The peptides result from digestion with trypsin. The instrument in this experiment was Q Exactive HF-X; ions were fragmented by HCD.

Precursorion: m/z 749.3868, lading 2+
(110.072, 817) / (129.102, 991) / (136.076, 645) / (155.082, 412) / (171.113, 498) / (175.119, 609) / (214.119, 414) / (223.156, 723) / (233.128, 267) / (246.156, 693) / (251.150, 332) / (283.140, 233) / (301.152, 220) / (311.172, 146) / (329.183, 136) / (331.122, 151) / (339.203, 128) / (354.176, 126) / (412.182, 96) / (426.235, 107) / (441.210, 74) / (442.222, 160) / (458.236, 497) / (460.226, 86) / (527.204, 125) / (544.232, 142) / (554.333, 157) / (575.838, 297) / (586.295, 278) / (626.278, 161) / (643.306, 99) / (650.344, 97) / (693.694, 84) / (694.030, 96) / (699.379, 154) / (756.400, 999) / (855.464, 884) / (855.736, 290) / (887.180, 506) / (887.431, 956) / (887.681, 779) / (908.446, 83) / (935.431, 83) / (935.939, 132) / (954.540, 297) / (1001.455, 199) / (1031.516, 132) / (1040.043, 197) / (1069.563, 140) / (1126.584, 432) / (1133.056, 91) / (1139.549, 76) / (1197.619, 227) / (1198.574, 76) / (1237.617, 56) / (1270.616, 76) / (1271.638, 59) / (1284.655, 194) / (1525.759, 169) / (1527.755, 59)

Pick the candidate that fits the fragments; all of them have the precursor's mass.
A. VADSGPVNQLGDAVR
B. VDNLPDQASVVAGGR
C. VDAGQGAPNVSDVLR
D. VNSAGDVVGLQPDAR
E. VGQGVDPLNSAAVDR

Final answer: D, VNSAGDVVGLQPDAR. Ion matches (b and y): 2 for A, 2 for B, 1 for C, 16 for D and 1 for E.

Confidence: secure
Peak identities: 175.12 is y1 +R, 246.16 is y2 +A, 458.24 is y4 +PD, 586.30 is y5 +Q, 699.38 is y6 +L, 756.40 is y7 +G, 855.46 is y8 +V, 954.54 is y9 +V, 1069.56 is y10 +D, 1126.58 is y11 +G, 1197.62 is y12 +A, 1284.66 is y13 +S, 214.12 is b2 +VN, 301.15 is b3 +S, 544.23 is b6 +AGD, 643.31 is b7 +V, 441.21 is y4-NH3, 283.14 is b3-H2O, 354.18 is b4-H2O, 412.18 is b5-NH3, 626.28 is b7-NH3, 171.11 is int. GL, 331.12 is int. SAGD, 339.20 is int. LQP